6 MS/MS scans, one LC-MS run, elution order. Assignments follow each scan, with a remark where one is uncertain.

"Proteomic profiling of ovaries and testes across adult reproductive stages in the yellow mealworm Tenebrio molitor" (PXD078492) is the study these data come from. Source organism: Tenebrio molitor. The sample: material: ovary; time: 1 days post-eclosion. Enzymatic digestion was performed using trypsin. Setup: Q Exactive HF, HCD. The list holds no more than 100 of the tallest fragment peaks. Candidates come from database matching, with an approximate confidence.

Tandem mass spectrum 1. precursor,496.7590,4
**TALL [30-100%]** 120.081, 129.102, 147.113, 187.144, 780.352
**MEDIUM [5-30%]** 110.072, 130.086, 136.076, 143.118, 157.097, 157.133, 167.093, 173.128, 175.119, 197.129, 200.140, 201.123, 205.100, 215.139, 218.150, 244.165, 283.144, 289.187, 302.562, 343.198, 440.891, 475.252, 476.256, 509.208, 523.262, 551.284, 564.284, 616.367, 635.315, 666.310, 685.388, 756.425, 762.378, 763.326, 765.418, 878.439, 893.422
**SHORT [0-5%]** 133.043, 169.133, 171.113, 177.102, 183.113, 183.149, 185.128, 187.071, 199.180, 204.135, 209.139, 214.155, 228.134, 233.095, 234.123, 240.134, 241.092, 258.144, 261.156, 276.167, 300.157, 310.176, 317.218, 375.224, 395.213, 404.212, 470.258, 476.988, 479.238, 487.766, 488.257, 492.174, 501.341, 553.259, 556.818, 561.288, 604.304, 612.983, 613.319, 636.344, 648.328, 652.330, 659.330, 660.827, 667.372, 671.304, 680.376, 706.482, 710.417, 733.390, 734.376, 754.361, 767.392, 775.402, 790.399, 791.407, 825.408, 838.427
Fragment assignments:
ion	m/z
y1	147.113
y2	218.150
y3	317.218
y5	501.341
y6	616.367
y10²⁺	556.818
y13²⁺	733.390
y14²⁺	790.399
y16³⁺	612.983
b2	276.167
b16³⁺	613.319
y1-H2O	129.102
y1-NH3	130.086
y2-H2O	200.140
y2-NH3	201.123
b14-H2O²⁺	825.408
imm H	110.072
imm F	120.081
Likeliest peptide: FKENSEHPD[+57.0215]KVDALVAK
Confidence: low
Other contenders: FKENSEHPDK[+57.0215]VDALVAK, very low; FKENSEH[+57.0215]PDKVDALVAK, very low
The peaks do not settle the modification site.
Measured neutral mass: 1983.007 Da

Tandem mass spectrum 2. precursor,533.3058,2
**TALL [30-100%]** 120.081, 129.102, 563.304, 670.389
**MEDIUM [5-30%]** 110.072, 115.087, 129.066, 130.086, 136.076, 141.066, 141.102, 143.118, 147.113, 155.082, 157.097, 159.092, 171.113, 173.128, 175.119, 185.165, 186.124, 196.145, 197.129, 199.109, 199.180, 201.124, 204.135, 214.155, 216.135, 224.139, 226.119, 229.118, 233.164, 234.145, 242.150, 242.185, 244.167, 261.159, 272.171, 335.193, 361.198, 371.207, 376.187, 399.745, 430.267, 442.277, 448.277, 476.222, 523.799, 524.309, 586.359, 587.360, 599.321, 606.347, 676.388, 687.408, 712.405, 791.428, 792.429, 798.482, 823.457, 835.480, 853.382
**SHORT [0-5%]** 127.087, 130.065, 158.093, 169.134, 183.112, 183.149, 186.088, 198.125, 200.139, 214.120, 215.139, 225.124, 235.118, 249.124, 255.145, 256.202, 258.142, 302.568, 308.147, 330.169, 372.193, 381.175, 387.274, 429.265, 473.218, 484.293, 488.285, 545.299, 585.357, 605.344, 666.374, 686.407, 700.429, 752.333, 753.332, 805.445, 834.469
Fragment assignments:
ion	m/z
y1	147.113
y2	234.145
y3	335.193
y4	448.277
y5	563.304
y6	676.388
y7	823.457
b2	242.150
y1-H2O	129.102
y1-NH3	130.086
y2-H2O	216.135
y4-H2O	430.267
y5-H2O	545.299
y7-H2O	805.445
b2-H2O	224.139
b2-NH3	225.124
b3-H2O	371.207
b3-NH3	372.193
b4-H2O	484.293
b5-H2O	599.321
b6-H2O	712.405
a2	214.155
precursor-H2O²⁺	523.799
internal DLT	330.169
internal FID	376.187
imm F	120.081
Likeliest peptide: QLFIDLTSK picked at isotope +1
Confidence: very high
Other contenders: n/a
Backbone bonds with an ion: 7 of 8 | Measured neutral mass: 1064.597 Da (M+1 peak)

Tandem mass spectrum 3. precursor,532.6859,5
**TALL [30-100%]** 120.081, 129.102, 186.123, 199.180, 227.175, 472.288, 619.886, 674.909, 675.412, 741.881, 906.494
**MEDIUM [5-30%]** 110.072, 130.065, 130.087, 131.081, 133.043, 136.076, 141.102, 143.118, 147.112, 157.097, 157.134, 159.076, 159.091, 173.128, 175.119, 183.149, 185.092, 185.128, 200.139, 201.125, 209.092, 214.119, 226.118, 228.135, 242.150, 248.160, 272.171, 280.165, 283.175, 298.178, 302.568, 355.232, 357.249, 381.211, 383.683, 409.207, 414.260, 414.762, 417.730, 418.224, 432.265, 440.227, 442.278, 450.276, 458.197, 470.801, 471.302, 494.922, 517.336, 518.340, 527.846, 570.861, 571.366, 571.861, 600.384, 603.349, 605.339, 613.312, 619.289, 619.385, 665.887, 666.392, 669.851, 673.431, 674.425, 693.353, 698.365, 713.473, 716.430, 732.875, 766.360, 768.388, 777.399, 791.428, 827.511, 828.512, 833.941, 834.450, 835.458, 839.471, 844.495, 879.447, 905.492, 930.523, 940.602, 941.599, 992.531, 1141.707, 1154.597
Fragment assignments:
ion	m/z
y1	147.112
y3	357.249
y9	844.495
y12²⁺	613.312
y12³⁺	409.207
y13²⁺	669.851
y14²⁺	698.365
y15²⁺	741.881
y15³⁺	494.922
y16²⁺	777.399
y17²⁺	833.941
b7	619.289
b8	766.360
b8²⁺	383.683
b9	879.447
b9²⁺	440.227
b10	992.531
y1-H2O	129.102
y1-NH3	130.087
y15-H2O²⁺	732.875
y16-H2O²⁺	768.388
internal GPA	226.118
imm H	110.072
imm F	120.081
Likeliest peptide: GHQGPAAFLILASGLDEHGSGSAKPLK picked at isotope +1
Confidence: high
Other contenders: n/a
Backbone bonds with an ion: 12 of 26 | Measured neutral mass: 2658.393 Da (M+1 peak)

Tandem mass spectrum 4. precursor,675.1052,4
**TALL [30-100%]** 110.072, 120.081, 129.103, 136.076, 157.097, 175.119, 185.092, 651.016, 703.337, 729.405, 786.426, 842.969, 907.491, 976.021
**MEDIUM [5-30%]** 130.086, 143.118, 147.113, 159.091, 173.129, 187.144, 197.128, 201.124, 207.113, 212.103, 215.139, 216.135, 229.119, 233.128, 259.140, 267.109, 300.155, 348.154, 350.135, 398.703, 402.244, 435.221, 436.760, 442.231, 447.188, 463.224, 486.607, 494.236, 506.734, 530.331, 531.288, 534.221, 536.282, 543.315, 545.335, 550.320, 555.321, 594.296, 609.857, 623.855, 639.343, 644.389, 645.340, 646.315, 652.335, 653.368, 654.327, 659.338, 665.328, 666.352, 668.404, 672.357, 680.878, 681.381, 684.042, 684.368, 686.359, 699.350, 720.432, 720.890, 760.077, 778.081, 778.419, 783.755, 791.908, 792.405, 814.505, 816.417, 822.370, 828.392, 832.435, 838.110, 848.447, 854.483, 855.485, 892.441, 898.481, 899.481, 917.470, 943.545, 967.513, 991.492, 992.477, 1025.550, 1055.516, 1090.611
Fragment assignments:
ion	m/z
y1	175.119
y7²⁺	436.760
y9²⁺	550.320
y10²⁺	623.855
y11²⁺	680.878
y12²⁺	729.405
y12³⁺	486.607
y13²⁺	786.426
y14²⁺	842.969
y15²⁺	907.491
y16²⁺	976.021
y16³⁺	651.016
y17²⁺	1025.550
y17³⁺	684.042
y19³⁺	760.077
y20³⁺	783.755
y21³⁺	838.110
b2	185.092
b3	348.154
b5	534.221
y7-NH3	855.485
y12-NH3²⁺	720.890
y15-H2O²⁺	898.481
y16-NH3²⁺	967.513
a2	157.097
internal VP	197.128
internal DI-CO	201.124
internal NP	212.103
internal DI	229.119
internal HE	267.109
internal ADI	300.155
internal YAD	350.135
internal PYAD	447.188
internal HELN	494.236
internal PYADIV	659.338
imm H	110.072
imm F	120.081
imm Y	136.076
y11²⁺ iso1	681.381
Likeliest peptide: SPYADIVHELNPNFQVPSRPFLR picked at isotope +1
Confidence: very high
Other contenders: n/a
Backbone bonds with an ion: 15 of 22 | Measured neutral mass: 2696.392 Da (M+1 peak)

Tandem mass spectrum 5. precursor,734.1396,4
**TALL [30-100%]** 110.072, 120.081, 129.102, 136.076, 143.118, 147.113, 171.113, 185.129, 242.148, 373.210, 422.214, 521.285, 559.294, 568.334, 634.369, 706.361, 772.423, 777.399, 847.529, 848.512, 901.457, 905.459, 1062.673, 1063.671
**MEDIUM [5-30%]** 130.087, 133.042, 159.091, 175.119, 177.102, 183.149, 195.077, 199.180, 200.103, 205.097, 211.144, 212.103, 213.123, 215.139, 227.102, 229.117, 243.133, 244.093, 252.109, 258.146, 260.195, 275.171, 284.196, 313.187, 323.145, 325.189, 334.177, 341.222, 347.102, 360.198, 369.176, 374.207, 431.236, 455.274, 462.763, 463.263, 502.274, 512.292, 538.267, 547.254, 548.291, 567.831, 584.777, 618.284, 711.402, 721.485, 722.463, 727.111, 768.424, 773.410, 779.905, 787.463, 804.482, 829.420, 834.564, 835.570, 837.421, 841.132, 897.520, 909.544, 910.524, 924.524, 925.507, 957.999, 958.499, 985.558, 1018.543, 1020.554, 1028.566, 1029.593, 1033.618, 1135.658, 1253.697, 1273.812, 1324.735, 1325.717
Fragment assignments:
ion	m/z
y1	175.119
y3	360.198
y4	431.236
y5	502.274
y6	559.294
y7	706.361
y8	777.399
y10	905.459
y11	1018.543
b2	252.109
b3	323.145
b4	422.214
b5	521.285
b6	634.369
b16²⁺	837.421
b17²⁺	901.457
b18²⁺	957.999
b8-NH3	829.420
internal GAA	200.103
internal IGA	242.148
internal LIG	284.196
internal KSP	313.187
imm H	110.072
imm F	120.081
b18²⁺ iso1	958.499
Likeliest peptide: NHAVVLPDADKSPTIDQLIGAAFGAAGQR picked at isotope +1
Confidence: very high
Other contenders: n/a
Backbone bonds with an ion: 16 of 28 | Measured neutral mass: 2932.529 Da (M+1 peak)

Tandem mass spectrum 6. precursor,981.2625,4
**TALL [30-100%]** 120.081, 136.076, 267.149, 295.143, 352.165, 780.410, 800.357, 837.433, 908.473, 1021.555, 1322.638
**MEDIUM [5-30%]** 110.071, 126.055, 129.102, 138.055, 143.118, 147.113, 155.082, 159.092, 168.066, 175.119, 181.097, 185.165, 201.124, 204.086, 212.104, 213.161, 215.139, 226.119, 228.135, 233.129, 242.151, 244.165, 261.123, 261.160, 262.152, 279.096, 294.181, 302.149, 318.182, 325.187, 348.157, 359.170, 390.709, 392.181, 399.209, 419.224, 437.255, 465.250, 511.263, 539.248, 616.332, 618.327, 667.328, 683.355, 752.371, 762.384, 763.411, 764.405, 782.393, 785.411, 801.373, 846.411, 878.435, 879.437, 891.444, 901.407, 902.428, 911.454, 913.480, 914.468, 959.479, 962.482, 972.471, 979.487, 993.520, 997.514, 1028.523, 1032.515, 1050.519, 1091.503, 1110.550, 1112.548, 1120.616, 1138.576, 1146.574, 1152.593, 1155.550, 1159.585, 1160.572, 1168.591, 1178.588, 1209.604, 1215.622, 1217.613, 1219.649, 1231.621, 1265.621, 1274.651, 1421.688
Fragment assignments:
ion	m/z
y1	175.119
y2	262.152
y3	399.209
y6	683.355
y7	780.410
y7²⁺	390.709
y8	837.433
y8²⁺	419.224
y9	908.473
y10	1021.555
y11	1120.616
y24²⁺	1274.651
y32³⁺	1152.593
b2	295.143
b3	352.165
b4	465.250
y9-NH3	891.444
y20-NH3²⁺	1032.515
y23-NH3²⁺	1217.613
a2	267.149
a4	437.255
internal GP	155.082
internal VL-CO	185.165
internal GPG	212.104
internal VL	213.161
internal TL	215.139
internal PQ	226.119
internal NL	228.135
internal PY-CO	233.129
internal QL	242.151
internal PY	261.123
internal FGL	318.182
internal PYS	348.157
imm H	110.071
imm F	120.081
imm Y	136.076
Likeliest peptide: FFGLPYSAFTLKPQLEKDDITDSSVVLAGPGNLHSR picked at isotope +2
Confidence: high
Other contenders: n/a
Backbone bonds with an ion: 13 of 35 | Measured neutral mass: 3921.021 Da (M+2 peak)